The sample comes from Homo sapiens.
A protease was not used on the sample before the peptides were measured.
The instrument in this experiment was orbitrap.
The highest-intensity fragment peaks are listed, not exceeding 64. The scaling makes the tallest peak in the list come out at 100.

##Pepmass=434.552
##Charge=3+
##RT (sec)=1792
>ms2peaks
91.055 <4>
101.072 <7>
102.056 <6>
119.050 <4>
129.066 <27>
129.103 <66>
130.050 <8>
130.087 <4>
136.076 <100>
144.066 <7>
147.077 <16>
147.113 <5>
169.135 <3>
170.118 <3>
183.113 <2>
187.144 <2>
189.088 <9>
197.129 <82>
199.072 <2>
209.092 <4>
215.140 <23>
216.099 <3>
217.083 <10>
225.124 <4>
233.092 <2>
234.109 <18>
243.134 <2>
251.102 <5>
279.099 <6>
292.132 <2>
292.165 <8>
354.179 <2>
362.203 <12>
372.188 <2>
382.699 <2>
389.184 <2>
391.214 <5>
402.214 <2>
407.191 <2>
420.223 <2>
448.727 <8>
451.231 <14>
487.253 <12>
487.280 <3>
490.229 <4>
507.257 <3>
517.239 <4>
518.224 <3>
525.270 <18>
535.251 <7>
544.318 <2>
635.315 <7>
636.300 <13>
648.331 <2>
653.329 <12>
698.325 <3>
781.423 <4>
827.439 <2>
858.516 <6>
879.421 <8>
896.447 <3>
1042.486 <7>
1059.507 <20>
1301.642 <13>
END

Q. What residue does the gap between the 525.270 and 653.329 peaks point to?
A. A difference of 128.059 is observed; it matches glutamine (Q), residue mass 128.059.

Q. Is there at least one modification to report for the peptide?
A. No reportable modification.

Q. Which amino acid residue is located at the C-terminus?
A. It is glutamine (Q).

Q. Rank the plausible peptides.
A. EIYDKQYKSQ - 99%

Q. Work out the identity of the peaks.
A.
101.072: imm. Q
102.056: a1
129.066: y1-H2O
130.050: y1-NH3
136.076: imm. Y
147.077: y1
215.140: a2
216.099: y2-H2O
217.083: y2-NH3
225.124: b2-H2O
234.109: y2
243.134: b2
251.102: int. YD-CO
279.099: int. YD
292.132: int. QY
292.165: int. YK
362.203: y3
372.188: int. DKQ
382.699: y6-NH3++
391.214: y6++
407.191: int. YDK
420.223: int. KQY
448.727: y7++
507.257: y4-H2O
525.270: y4
535.251: int. YDKQ
635.315: y5-H2O
636.300: y5-NH3
653.329: y5
781.423: y6
879.421: y7-NH3
896.447: y7
1042.486: y8-NH3
1059.507: y8
1301.642: precursor

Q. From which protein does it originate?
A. Isocitrate dehydrogenase [NADP] cytoplasmic (IDH1, O75874), residues 229 to 238.

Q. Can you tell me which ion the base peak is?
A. m/z 136.076 is assigned as imm. Y, that is, the immonium ion of tyrosine.

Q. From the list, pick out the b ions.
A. b2.

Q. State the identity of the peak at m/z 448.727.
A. m/z 448.727 is identified as y7++, representing the last 7 residues (DKQYKSQ), charge 2+.